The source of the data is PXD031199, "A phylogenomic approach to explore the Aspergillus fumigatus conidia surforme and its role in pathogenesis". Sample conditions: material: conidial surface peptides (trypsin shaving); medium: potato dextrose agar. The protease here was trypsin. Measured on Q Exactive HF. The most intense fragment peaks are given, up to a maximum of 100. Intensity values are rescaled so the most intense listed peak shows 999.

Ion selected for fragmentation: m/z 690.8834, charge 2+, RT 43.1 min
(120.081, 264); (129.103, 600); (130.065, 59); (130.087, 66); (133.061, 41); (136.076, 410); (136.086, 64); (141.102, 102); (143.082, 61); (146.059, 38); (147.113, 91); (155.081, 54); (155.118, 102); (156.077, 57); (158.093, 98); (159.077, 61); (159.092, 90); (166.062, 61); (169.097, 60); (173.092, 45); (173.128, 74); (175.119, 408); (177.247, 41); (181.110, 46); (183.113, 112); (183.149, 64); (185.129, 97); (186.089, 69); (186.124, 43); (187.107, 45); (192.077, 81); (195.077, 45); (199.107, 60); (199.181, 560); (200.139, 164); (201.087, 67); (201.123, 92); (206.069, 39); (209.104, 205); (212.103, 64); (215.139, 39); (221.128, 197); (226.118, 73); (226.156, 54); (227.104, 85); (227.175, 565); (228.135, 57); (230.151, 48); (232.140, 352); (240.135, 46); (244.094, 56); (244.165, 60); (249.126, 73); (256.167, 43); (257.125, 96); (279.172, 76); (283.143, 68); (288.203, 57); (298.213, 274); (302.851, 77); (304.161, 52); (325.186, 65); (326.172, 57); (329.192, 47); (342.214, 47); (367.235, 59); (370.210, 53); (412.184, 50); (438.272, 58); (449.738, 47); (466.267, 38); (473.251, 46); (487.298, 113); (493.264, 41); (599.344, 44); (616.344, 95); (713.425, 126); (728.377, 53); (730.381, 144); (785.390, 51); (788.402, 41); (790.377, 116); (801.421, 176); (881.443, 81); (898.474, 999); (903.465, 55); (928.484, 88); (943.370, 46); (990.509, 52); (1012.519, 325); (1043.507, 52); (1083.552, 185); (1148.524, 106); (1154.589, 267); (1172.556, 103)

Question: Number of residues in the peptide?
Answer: The peptide has 13 residues.

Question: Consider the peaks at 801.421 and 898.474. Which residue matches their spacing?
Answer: Observed 97.053, residue mass 97.053, matched to proline (P).

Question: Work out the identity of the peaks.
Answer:
| m/z | ion |
|---|---|
| 141.102 | PA-28 internal |
| 143.082 | AA internal |
| 158.093 | y1-17 |
| 169.097 | PA internal |
| 175.119 | y1 |
| 185.129 | LA internal |
| 186.089 | AN internal |
| 199.181 | a2 |
| 212.103 | NP internal |
| 227.175 | b2 |
| 244.094 | NE internal |
| 256.167 | LAA internal |
| 257.125 | AAN internal |
| 283.143 | ANP internal |
| 288.203 | y2 |
| 298.213 | b3 |
| 342.214 | y3-17 |
| 370.210 | LAAN internal |
| 412.184 | PANE internal |
| 449.738 | y8^2 |
| 466.267 | b5-17 |
| 487.298 | y4 |
| 616.344 | y5 |
| 730.381 | y6 |
| 801.421 | y7 |
| 881.443 | y8-17 |
| 898.474 | y8 |
| 1012.519 | y9 |
| 1083.552 | y10 |
| 1154.589 | y11 |

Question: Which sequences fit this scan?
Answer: LLAANPANEQALR (near certain)

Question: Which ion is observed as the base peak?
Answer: m/z 898.474 is due to y8, that is, the last 8 residues (PANEQALR), charge 1+.

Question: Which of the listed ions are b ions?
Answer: b2 and b3.

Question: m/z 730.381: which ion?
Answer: m/z 730.381 = y6; the last 6 residues (NEQALR), charge 1+.